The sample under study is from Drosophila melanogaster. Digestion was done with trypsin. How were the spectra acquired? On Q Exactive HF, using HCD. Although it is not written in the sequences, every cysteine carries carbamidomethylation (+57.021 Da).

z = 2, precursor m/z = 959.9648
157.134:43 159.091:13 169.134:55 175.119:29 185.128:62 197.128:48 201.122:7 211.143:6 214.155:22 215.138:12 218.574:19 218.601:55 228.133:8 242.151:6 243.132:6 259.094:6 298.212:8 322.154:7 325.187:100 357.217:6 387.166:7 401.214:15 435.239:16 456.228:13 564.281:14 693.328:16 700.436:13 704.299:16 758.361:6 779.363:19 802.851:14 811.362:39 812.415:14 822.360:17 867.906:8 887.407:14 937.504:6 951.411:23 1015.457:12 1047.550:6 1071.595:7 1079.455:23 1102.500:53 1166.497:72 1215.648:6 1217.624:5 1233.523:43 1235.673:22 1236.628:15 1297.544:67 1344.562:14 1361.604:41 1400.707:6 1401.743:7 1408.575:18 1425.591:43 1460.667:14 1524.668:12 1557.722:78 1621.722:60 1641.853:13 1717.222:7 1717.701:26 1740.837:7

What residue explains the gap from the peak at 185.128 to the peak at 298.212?
The step is 113.084; leucine or isoleucine (L/I) has residue mass 113.084 and matches it.

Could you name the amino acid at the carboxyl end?
R, that is, arginine.

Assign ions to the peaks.
325.187 int PVQ | 1557.722 y13-CH4SO | 1166.497 y9 | 1297.544 y10 | 185.128 b2 | 1621.722 y13 | 169.134 int PV-CO | 1102.500 y9-CH4SO | 197.128 int PV | 1425.591 y11 | 157.134 a2 | 1361.604 y11-CH4SO | 811.362 y13^2+ | 175.119 y1 | 951.411 y7 | 1079.455 y8 | 779.363 y13-CH4SO^2+ | 1408.575 y11-NH3 | 822.360 y6 | 435.239 y3 | 704.299 y11-H2O^2+ | 693.328 y5 | 564.281 y4 | 887.407 y7-CH4SO | 802.851 y13-NH3^2+ | 1460.667 y12-CH4SO | 456.228 int PVQM | 1524.668 y12 | 215.138 int EL-CO | 298.212 b3 | 228.133 int VQ | 867.906 y14^2+ | 322.154 y2 | 211.143 int LP | 243.132 int EL | 259.094 int EE

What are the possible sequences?
ALLPVQMSQEEEELM[+15.9949]R
Chance of being right: 99%

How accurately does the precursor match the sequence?
The theoretical value, m/z 959.9661, yields a relative error of -1.3 ppm.

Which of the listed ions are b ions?
b2 and b3.